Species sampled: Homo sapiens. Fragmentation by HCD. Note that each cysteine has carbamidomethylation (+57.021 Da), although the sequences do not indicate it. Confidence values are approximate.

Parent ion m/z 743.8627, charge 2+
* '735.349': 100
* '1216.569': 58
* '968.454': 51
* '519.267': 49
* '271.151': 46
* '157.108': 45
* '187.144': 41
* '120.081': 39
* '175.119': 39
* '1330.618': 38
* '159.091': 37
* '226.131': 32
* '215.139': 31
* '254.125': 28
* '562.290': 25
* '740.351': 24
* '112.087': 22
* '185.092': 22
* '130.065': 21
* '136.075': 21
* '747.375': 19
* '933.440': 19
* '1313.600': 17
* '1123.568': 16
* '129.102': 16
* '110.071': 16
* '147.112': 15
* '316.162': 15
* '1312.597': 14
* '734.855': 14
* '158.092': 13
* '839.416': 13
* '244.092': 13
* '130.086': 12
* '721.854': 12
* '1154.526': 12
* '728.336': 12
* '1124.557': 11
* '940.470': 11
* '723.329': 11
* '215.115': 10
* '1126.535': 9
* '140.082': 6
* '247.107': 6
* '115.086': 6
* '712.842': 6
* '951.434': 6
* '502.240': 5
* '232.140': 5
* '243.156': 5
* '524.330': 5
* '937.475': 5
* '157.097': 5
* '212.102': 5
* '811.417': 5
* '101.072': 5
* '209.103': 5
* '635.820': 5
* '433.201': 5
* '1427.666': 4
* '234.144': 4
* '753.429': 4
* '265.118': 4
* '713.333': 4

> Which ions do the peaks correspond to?
imm R-NH3 (112.087) | y1-H2O (157.108) | y1-NH3 (158.092) | imm W (159.091) | y1 (175.119) | internal NP (212.102) | y2-NH3 (215.115) | y2 (232.140) | a2 (243.156) | b2-NH3 (254.125) | b2 (271.151) | y3-NH3 (316.162) | y4-NH3 (502.240) | y4 (519.267) | b6-NH3 (723.329) | precursor-H2O^2+ (734.855) | precursor-NH3^2+ (735.349) | b6 (740.351) | y6 (747.375) | a7 (811.417) | b7 (839.416) | y8 (933.440) | b8-NH3 (951.434) | b8 (968.454) | a9 (1126.535) | b9 (1154.526) | y10 (1216.569) | b11 (1312.597) | y11-NH3 (1313.600) | y11 (1330.618)

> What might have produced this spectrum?
RNPWGEVEWTGR (99%)

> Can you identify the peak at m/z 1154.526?
At m/z 1154.526: b9, corresponding to the first 9 residues (RNPWGEVEW), charge 1+.

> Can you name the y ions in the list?
y1, y2, y4, y6, y8, y10 and y11.